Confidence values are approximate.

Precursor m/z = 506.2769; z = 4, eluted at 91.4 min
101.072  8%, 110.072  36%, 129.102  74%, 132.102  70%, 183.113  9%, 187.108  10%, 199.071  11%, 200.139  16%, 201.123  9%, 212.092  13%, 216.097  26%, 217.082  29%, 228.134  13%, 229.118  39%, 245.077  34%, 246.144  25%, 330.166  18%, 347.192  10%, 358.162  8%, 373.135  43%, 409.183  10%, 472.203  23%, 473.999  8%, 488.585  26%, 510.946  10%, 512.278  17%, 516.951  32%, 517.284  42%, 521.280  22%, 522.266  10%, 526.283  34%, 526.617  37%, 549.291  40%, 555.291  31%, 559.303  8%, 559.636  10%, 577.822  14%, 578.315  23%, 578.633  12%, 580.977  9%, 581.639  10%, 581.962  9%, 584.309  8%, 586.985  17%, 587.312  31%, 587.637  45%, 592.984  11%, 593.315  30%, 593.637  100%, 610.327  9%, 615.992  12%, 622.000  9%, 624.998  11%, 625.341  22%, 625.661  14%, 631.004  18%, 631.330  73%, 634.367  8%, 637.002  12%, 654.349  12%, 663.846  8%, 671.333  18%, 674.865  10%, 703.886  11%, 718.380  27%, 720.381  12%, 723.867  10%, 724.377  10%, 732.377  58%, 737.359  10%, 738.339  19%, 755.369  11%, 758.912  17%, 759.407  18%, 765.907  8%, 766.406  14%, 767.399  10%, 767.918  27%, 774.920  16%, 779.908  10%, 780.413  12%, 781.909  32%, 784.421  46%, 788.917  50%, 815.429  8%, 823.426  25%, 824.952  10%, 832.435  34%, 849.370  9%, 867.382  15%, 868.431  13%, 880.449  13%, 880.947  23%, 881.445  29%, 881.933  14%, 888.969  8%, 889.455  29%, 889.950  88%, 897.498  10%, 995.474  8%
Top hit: LN[Deamidated]EQVKAIKELGDHVTNL
Probability correct: 90%
Next best: none found
Mods: deamidation on N2; Elemental formula: C88H148N24O30; Theoretical neutral mass: 2021.0793 Da; Error: -0.4 ppm; Explained intensity: 34%; Backbone bonds with an ion: 12 of 17; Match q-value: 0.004; Protein match: Ferritin heavy chain (FTH1, P02794); Location: 139-156; Organism: Homo sapiens; Observed mass: 2021.078 Da
Peak assignments:
132.102  y1
788.917  b14++
784.421  b7
373.135  int N[Deamidated]EQ
229.118  b2
526.617  b14+++ isotope
110.072  H immonium
526.283  b14+++
881.445  b16-NH3++ 2nd isotope
246.144  y2
472.203  int N[Deamidated]EQV
880.947  b16-NH3++ isotope
738.339  y7-NH3
631.004  b17+++
330.166  a3
577.822  b10++
766.406  b7-H2O
212.092  b2-NH3
228.134  y2-H2O
880.449  b16-NH3++
780.413  b14-NH3++
637.002  y17+++
720.381  b13++
592.984  b16+++
755.369  y7
737.359  y7-H2O
347.192  y3
559.636  b15+++ isotope
897.498  b8
779.908  b14-H2O++
409.183  int GDHV
767.399  b7-NH3
201.123  a2
101.072  Q immonium
358.162  b3
634.367  b11++
559.303  b15+++
888.969  b16++

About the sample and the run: The analysed material came from Homo sapiens. Sample details: material: prefrontal cortex, sarkosyl-insoluble filament extract; clinical group: FTLD-TDP type C; extract: sarkosyl-insoluble, chymotrypsin digest; fraction: 1. The proteins had been digested by chymotrypsin. For these measurements the instrument was Q Exactive Plus and fragmentation was done by HCD.